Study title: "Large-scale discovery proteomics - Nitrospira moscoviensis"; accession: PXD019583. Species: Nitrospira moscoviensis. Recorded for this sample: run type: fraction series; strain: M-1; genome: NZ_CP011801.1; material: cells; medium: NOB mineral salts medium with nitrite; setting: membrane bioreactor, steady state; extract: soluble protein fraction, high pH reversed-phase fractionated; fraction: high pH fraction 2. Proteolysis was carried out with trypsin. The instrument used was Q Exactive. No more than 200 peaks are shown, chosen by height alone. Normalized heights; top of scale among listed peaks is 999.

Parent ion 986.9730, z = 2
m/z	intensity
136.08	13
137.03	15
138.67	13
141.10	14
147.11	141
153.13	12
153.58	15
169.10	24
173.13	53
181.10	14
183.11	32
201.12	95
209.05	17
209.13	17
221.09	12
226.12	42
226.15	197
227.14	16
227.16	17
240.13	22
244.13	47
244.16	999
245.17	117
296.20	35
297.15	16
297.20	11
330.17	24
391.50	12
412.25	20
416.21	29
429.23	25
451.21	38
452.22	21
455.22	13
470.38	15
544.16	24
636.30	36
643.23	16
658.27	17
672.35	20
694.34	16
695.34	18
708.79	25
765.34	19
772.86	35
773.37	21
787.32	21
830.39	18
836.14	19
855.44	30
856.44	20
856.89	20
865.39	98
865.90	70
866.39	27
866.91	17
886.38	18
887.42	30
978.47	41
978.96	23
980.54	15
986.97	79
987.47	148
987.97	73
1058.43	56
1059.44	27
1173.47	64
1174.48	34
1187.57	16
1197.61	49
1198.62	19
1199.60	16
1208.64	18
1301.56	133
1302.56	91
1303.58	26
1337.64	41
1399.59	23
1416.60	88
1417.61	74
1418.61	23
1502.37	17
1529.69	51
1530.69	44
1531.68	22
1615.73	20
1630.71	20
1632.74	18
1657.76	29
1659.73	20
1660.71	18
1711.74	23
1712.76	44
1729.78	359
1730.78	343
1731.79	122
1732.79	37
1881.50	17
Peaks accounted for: 147.11 (y1 +K); 244.16 (y2 +P); 416.21 (y4 +GD); 636.30 (y6 +GY); 787.32 (y7 +E[+21.9819]); 886.38 (y8 +V); 1187.57 (y11 +STI); 1416.60 (y13 +DN); 772.86 (y14^2 +K); 1659.73 (y15 +D); 830.39 (y15^2); 201.12 (b2 +VT); 429.23 (b4 +ID); 672.35 (b6 +KD); 1337.64 (b12); 1729.78 (b16); 865.39 (b16^2); 226.15 (y2-H2O); 227.14 (y2-NH3); 1399.59 (y13-NH3); 183.11 (b2-H2O); 296.20 (b3-H2O); 1711.74 (b16-H2O); 1712.76 (b16-NH3); 856.89 (b16-NH3^2); 173.13 (a2); 978.47 (parent-NH3^2); 986.97 (parent^2); 209.05 (internal E[+21.9819]G); 221.09 (internal GY); 244.13 (internal DK); 330.17 (internal TID); 136.08 (immonium Y); 227.16 (y2-H2O isotope); 245.17 (y2 isotope); 297.20 (b3-H2O isotope); 865.90 (b16^2 isotope); 978.96 (parent-NH3^2 isotope); 987.47 (parent^2 isotope); 987.97 (parent^2 2nd isotope); 1417.61 (y13 isotope); 1418.61 (y13 2nd isotope); 1730.78 (b16 isotope); 1731.79 (b16 2nd isotope); 1732.79 (b16 3rd isotope)
Peptide matches:
#1 VTIDKDNSTIVEGYGDPK plus a sodium ion in place of a proton (+21.982 Da), site not determined 90%
Taxon: Nitrospira moscoviensis; Precursor neutral mass: 1971.931 Da